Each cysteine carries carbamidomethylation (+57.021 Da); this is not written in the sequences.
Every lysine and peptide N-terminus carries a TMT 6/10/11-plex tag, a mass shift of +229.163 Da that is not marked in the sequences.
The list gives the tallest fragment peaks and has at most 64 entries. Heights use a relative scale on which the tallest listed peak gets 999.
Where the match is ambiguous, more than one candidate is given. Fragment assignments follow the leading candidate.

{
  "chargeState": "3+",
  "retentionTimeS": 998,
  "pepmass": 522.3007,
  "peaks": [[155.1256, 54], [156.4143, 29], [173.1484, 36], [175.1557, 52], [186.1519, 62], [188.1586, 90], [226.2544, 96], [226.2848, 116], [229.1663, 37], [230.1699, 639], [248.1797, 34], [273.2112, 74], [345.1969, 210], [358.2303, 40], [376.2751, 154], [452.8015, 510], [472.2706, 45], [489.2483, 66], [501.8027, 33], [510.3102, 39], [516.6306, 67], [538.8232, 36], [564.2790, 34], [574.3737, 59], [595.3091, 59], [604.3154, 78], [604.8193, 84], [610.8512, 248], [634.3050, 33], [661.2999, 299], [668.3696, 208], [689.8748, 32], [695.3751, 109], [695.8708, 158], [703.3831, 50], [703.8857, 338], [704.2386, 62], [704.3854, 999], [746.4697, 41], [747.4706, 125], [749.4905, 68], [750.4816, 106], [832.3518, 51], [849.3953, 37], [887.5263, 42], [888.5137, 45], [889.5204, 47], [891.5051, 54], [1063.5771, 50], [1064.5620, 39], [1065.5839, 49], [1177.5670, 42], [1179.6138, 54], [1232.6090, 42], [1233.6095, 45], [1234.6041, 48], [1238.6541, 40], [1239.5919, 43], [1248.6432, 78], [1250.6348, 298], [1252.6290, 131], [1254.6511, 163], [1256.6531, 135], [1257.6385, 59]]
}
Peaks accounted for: 230.17 (whole tag), 345.20 (b1), 376.28 (y1), 452.80 (y4^2), 489.25 (b3), 501.80 (y5-NH3^2), 510.31 (y5^2), 516.63 (prec-NH3^3), 538.82 (y6^2), 595.31 (b8^2), 610.85 (y8^2), 661.30 (b5), 832.35 (b7)
Interpretation: DGSGDGNKK
Match probability: 0.99
Modified residues: only the fixed ones
Calculated monoisotopic mass: 1563.8825 Da
Precursor mass error: -1.4 ppm
Intensity explained: 33%
Bonds covered: 6 of 8
Protein: ATP-dependent clpX-like chaperone, mitochondrial (CLPX, O76031)
Location: 73-81
Observed mass: 1563.880 Da
Order taken from the database: G2-S3, G6-N7

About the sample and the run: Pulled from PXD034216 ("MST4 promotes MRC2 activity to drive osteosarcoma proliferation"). Species: Homo sapiens. Experimental condition: strain: SaOS-2; material: osteosarcoma cells; tmt mix: MST4 overexpression and empty vector control, three replicates each. Protein digestion was performed with trypsin. Fragmentation: HCD; instrument: Orbitrap Fusion.